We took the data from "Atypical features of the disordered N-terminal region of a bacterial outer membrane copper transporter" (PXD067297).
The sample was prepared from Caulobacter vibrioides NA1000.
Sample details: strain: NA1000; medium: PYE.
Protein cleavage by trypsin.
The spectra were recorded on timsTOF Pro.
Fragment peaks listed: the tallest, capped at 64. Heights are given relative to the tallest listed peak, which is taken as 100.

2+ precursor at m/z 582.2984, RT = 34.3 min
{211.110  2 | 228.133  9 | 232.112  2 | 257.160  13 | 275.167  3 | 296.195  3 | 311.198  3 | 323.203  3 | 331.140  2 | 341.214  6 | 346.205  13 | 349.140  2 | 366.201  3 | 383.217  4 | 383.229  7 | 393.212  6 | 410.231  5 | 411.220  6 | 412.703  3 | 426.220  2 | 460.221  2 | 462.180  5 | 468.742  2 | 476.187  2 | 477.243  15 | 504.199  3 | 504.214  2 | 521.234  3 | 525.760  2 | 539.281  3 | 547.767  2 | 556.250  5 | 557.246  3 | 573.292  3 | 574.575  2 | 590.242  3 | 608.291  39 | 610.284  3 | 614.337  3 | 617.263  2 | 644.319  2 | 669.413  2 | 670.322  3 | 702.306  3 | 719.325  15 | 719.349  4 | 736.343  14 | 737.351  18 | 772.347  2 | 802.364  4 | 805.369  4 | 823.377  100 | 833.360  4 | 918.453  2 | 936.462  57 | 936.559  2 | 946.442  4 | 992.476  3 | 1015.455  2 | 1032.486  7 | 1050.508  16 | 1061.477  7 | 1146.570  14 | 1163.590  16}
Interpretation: LNLSQMMAQK
Match confidence: firm, 99%
Theoretical neutral mass: 1162.5839 Da; Mass error: -1.4 ppm; Explained intensity: 72%; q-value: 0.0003; Source protein: Dihydrolipoyl dehydrogenase (CCNA_00346, A0A0H3C3C8); Location: 79-88; Neutral mass: 1162.582 Da; Order taken from the database: Q9-K10
Peak identities:
y2 275.167
y3 346.205
y4 477.243
y5 608.291
y6 736.343
y7 823.377
y8 936.462
y8 2+ 468.742
y9 1050.508
y9 2+ 525.760
b2 228.133
b3 341.214
y2-H2O 257.160
y4-NH3 460.221
y6-NH3 719.325
y7-H2O 805.369
y8-H2O 918.453
y9-H2O 1032.486
b2-NH3 211.110
b3-H2O 323.203
b4-H2O 410.231
b4-NH3 411.220
b5-NH3 539.281
b6-NH3 670.322
parent-H2O 2+ 573.292
parent 1163.590
int. MAQ 331.140
int. QMMA 462.180